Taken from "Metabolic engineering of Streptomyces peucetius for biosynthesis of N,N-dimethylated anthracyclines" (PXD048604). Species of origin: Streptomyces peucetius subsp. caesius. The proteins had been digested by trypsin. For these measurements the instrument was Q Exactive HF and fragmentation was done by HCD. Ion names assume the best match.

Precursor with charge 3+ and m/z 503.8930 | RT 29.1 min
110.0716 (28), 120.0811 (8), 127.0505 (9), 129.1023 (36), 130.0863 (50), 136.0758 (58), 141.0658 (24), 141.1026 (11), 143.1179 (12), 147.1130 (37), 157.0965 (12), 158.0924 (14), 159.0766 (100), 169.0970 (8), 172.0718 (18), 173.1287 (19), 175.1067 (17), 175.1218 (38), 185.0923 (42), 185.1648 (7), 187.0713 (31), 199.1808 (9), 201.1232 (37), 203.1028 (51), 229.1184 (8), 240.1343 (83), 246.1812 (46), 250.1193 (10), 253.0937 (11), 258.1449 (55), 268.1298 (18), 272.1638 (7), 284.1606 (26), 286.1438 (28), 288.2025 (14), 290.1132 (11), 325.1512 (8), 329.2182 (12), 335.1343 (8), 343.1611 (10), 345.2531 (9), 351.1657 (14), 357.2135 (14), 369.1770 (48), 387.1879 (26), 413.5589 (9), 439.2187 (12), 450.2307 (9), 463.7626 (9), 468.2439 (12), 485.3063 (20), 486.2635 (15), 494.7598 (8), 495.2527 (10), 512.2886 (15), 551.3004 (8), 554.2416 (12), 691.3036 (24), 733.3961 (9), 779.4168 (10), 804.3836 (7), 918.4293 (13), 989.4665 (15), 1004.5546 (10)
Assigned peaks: {"110.0716": "imm. H", "129.1023": "y1-H2O", "130.0863": "y1-NH3", "136.0758": "imm. Y", "147.1130": "y1", "159.0766": "a2", "187.0713": "b2", "258.1449": "y2-H2O", "335.1343": "internal GNY", "439.2187": "y3", "554.2416": "y4", "691.3036": "y5", "804.3836": "y6", "918.4293": "y7", "989.4665": "y8"}
Proposed peptide: DAGNYANIHDYEK (0.99)
Modified residues: none; Calculated monoisotopic mass: 1508.6532 Da; Bond coverage: 8 of 12; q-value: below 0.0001; Source protein: Type VII secretion protein EccCa (eccCa, A0ABY6ID25); Position in protein: 555-567; Measured neutral mass: 1508.657 Da; Order not fixed by the main ion series: D1-A2, G3-Y5, Y11-E12